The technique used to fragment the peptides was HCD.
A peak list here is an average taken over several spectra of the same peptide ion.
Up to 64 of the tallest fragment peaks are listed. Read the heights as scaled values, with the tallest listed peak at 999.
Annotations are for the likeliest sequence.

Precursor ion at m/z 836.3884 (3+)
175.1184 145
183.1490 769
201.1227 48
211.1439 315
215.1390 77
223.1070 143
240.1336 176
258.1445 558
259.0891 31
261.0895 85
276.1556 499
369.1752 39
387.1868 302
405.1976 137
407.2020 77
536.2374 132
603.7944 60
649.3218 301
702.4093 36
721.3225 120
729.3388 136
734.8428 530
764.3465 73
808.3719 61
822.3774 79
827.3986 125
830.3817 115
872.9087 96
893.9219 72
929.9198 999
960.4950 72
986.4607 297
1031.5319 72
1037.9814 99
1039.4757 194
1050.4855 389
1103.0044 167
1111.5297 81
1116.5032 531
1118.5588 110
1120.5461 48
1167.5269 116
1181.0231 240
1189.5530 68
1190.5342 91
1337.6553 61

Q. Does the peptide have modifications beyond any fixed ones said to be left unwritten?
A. No.

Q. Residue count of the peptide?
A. Residues: 20.

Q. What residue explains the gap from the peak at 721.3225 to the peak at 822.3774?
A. A difference of 101.0549 is observed; it matches threonine (T), residue mass 101.0477.

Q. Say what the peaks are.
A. 276.1556 -> y2; 405.1976 -> y3; 536.2374 -> y4; 649.3218 -> y5; 764.3465 -> y6; 1039.4757 -> y8; 729.3388 -> y11^2; 893.9219 -> y14^2; 407.2020 -> b3; 721.3225 -> b6; 822.3774 -> b7; 1050.4855 -> b9; 603.7944 -> b10^2; 734.8428 -> b12^2; 808.3719 -> b13^2; 929.9198 -> b15^2; 986.4607 -> b16^2; 1116.5032 -> b18^2; 1181.0231 -> b19^2; 258.1445 -> y2-H2O; 387.1868 -> y3-H2O; 1189.5530 -> b10-NH3; 223.1070 -> a2; 830.3817 -> p-H2O^3; 215.1390 -> int(TL); 259.0891 -> int(EE); 261.0895 -> int(ME)

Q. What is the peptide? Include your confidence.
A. SYRGQETLDRFDFQDLMEEK
Reliability: 99%

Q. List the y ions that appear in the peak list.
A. y2, y3, y4, y5, y6, y8, y11 and y14.